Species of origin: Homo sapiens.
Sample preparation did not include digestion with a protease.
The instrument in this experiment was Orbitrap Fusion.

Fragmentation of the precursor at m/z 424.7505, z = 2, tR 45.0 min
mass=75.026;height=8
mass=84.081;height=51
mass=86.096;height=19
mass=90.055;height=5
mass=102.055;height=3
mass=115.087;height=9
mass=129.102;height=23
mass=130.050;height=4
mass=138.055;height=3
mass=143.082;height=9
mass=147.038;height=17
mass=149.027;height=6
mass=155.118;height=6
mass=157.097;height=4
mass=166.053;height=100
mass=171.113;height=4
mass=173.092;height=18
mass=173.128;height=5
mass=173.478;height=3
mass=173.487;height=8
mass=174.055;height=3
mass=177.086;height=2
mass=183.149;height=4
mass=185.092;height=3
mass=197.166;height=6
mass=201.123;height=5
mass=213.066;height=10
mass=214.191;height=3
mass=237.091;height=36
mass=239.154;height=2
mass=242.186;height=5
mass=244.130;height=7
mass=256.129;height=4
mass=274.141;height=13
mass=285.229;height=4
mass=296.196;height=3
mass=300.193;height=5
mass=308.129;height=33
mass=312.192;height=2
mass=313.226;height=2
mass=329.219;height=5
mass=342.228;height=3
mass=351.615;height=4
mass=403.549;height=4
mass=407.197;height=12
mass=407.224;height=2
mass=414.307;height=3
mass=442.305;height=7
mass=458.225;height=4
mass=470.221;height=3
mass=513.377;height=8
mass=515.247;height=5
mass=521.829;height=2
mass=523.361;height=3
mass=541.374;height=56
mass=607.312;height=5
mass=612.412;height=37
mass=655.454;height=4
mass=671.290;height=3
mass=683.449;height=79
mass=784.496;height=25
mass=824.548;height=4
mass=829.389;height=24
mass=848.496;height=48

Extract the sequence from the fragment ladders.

In neutral form, the 2+ precursor at m/z 424.7505 has a mass of 847.486 Da.

The y ladder begins at 19.018 (water plus a proton) and is read from the C-terminus:
y1 166.053: +147.035 = M(+15.99)
y2 237.091: +71.038 = A
y3 308.129: +71.038 = A
y4 407.197: +99.068 = V
y6 607.312: +200.115 = perhaps L/I + S, or T + V (order unknown)
From the last y ion up to MH+: 241.18 = perhaps K + L/I (order unknown)

b ladder from the N-terminus, baseline proton = 1.007:
b2 242.186: +241.179 = perhaps K + L/I (order unknown)
b3 329.219: +87.033 = S
b4 442.305: +113.086 = L/I
b5 541.374: +99.069 = V
b6 612.412: +71.038 = A
b7 683.449: +71.037 = A
Last b ion to MH+ minus water: 147.03 = M(+15.99)

What the steps support is {241.179}SLVAAM(ox); they leave the rest open. Leu and Ile weigh the same, so both are written L.

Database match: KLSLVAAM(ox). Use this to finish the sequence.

241.179 = KL (calculated 241.179)
The whole peptide comes to 847.484 Da, against 847.486 measured.

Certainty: 0.99
Fragment matches:
84.081 → K-NH3 immonium
86.096 → L/I immonium
102.055 → y1-CH4SO+
115.087 → int. AA-CO
143.082 → int. AA
166.053 → y1+
171.113 → int. VA
173.092 → y2-CH4SO+
173.128 → int. LS-CO
201.123 → int. LS
214.191 → a2+
237.091 → y2+
242.186 → b2+
244.130 → y3-CH4SO+
300.193 → int. SLV
308.129 → y3+
312.192 → b3-NH3+
329.219 → b3+
342.228 → b7++
407.197 → y4+
414.307 → a4+
442.305 → b4+
513.377 → a5+
523.361 → b5-H2O+
541.374 → b5+
607.312 → y6+
612.412 → b6+
655.454 → a7+
683.449 → b7+
848.496 → prec+